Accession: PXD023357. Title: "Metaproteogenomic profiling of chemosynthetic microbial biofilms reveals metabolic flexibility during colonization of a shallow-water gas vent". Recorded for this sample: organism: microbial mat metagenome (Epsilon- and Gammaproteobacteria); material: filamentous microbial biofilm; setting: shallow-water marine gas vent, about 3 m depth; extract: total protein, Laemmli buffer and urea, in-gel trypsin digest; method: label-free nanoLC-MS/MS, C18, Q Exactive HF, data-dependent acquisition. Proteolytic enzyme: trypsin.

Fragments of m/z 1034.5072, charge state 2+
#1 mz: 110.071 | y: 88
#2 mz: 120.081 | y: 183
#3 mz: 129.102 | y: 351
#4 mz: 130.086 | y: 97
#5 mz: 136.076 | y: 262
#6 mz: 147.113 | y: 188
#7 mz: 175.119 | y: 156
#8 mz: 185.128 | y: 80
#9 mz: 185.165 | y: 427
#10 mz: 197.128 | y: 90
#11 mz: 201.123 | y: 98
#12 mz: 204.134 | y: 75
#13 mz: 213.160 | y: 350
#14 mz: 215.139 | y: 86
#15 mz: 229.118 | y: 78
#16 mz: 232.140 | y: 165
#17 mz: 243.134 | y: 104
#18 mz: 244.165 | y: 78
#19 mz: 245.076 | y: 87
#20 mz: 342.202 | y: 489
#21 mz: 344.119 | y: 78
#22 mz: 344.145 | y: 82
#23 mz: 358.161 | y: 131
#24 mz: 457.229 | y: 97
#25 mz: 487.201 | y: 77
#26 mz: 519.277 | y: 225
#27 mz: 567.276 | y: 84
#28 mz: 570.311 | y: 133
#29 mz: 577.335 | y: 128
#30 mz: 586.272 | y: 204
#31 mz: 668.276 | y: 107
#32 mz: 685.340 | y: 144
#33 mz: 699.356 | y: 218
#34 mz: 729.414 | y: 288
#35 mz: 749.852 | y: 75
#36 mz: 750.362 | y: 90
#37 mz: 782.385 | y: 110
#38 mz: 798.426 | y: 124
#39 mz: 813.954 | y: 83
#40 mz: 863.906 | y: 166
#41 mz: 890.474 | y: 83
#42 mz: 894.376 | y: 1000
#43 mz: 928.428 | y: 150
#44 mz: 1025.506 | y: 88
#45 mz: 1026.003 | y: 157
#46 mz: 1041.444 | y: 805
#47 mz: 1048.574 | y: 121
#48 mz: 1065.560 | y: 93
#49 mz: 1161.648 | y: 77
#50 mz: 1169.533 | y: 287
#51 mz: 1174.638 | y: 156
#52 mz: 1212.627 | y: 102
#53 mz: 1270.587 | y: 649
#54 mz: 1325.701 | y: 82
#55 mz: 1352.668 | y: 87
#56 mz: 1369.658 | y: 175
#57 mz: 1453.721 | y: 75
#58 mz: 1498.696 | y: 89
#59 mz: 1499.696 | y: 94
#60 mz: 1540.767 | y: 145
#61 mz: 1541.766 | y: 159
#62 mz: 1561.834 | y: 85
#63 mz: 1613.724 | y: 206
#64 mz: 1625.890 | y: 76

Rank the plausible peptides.
VIEIDEVTKFPEC[+57.0215]FEGR (confident, 99%)

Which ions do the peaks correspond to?
175.119 → y1 +R
232.140 → y2 +G
668.276 → y5 +C[+57.0215]FE
894.376 → y7 +PE
1041.444 → y8 +F
1169.533 → y9 +K
1270.587 → y10 +T
1369.658 → y11 +V
1498.696 → y12 +E
749.852 → y12++
1613.724 → y13 +D
863.906 → y14++ +I
928.428 → y15++ +E
213.160 → b2 +VI
342.202 → b3 +E
570.311 → b5 +ID
699.356 → b6 +E
798.426 → b7 +V
1174.638 → b10 +TKF
185.165 → a2
1025.506 → parent-H2O++
201.123 → internal-VT
215.139 → internal-IE-CO
229.118 → internal-ID
243.134 → internal-IE
245.076 → internal-DE
344.145 → internal-DEV
358.161 → internal-EID
457.229 → internal-IDEV
487.201 → internal-EIDE
120.081 → imm F
1026.003 → parent-H2O++ isotope
1499.696 → y12 isotope

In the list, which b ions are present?
b2, b3, b5, b6, b7 and b10.

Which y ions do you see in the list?
y1, y2, y5, y7, y8, y9, y10, y11, y12, y13, y14 and y15.

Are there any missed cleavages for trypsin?
1, namely after K9.